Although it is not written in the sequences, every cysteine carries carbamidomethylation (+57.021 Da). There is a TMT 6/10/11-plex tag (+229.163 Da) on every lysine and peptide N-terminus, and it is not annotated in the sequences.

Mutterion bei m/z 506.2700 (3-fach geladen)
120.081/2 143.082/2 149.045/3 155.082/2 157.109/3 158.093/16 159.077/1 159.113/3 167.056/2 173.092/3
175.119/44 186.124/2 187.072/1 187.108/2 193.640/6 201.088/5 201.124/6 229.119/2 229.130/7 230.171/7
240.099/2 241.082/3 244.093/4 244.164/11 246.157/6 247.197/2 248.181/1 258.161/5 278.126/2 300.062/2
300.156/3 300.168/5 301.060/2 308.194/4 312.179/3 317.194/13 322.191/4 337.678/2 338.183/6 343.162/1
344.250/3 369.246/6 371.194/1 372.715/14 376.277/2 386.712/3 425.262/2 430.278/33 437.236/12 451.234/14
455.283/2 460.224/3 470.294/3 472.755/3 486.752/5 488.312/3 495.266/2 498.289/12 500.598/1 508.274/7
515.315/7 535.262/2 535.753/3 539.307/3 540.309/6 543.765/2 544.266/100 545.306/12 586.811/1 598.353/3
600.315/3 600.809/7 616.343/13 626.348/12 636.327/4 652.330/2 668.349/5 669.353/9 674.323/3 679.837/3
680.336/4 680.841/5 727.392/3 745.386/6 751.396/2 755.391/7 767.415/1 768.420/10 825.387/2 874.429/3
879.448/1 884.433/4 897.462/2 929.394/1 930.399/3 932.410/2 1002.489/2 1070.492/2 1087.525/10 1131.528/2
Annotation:
175.119 y1
246.157 y2
317.194 y3
430.278 y4
545.306 y5
616.343 y6
745.386 y7
874.429 y8
1002.489 y9
1131.528 y10
193.640 b1++
515.315 b2
258.161 b2++
322.191 b3++
386.712 b4++
451.234 b5++
486.752 b6++
1087.525 b7
544.266 b7++
600.809 b8++
636.327 b9++
157.109 y1-H2O
158.093 y1-NH3
229.130 y2-NH3
300.168 y3-NH3
498.289 b2-NH3
626.348 b3-NH3
755.391 b4-NH3
884.433 b5-NH3
1070.492 b7-NH3
535.262 b7-H2O++
535.753 b7-NH3++
500.598 p-NH3+++
143.082 internal-AA
159.077 internal-AD-CO
173.092 internal-EA-CO
187.072 internal-AD
201.088 internal-EA
201.124 internal-DI-CO
229.119 internal-DI
300.156 internal-ADI
371.194 internal-ADIA
230.171 tag ion
Top candidate: REQEEADIAAR (confidence 99%)
Modified residues: only the fixed ones
Molecular formula: C59[13C]4H106N19[15N]O23
Theoretical neutral mass: 1515.7844 Da
Error: +2.5 ppm
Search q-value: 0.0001

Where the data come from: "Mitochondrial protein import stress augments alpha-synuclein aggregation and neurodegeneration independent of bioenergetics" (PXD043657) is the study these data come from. The sample originates from Mus musculus. Sample details: material: spinal cord, Triton X-100 insoluble fraction; extract: 0.5% Triton X-100 insoluble fraction. Protease used: trypsin. Spectra were acquired on Orbitrap Fusion Lumos.